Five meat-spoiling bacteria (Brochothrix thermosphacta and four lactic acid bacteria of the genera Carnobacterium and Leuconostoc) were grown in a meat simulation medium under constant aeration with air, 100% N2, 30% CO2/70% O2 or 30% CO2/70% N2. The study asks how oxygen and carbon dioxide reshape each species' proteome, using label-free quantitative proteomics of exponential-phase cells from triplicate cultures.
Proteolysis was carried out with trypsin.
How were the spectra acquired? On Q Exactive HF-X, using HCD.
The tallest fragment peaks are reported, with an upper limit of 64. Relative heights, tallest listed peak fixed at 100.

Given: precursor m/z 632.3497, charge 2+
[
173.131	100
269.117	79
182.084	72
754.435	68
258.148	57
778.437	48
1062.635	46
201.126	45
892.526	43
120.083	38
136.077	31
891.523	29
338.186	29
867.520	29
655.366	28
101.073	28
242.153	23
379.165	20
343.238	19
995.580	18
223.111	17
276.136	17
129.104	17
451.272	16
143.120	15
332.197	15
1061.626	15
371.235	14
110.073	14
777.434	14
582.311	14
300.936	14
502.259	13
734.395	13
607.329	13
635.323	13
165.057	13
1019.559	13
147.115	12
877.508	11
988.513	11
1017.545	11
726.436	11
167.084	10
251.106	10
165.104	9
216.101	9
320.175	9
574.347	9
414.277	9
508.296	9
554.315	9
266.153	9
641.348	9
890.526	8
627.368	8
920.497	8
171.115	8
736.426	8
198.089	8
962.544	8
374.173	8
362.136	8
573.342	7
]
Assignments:
y1 +Y: 182.084
y2 +S: 269.117
b2 +LS: 201.126
b3 +H: 338.186
b4 +I: 451.272
b5 +G: 508.296
b6 +F: 655.366
b7 +V: 754.435
b8 +L: 867.520
b9 +Q: 995.580
y2-H2O: 251.106
y3-H2O: 379.165
b3-H2O: 320.175
b7-H2O: 736.426
a2: 173.131
a6: 627.368
a7: 726.436
internal-IG-CO: 143.120
internal-IG: 171.115
internal-QS-H2O: 198.089
internal-QS: 216.101
internal-LQ: 242.153
Q immonium: 101.073
H immonium: 110.073
F immonium: 120.083
Y immonium: 136.077
Leading candidate: LSHIGFVLQSY
ID confidence: almost certain, 99%
Molecular formula: C60H90N14O16; Precursor error: +15.0 ppm; Explained intensity: 54%; Backbone bonds with an ion: 9 of 10; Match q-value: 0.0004; Precursor neutral mass: 1262.685 Da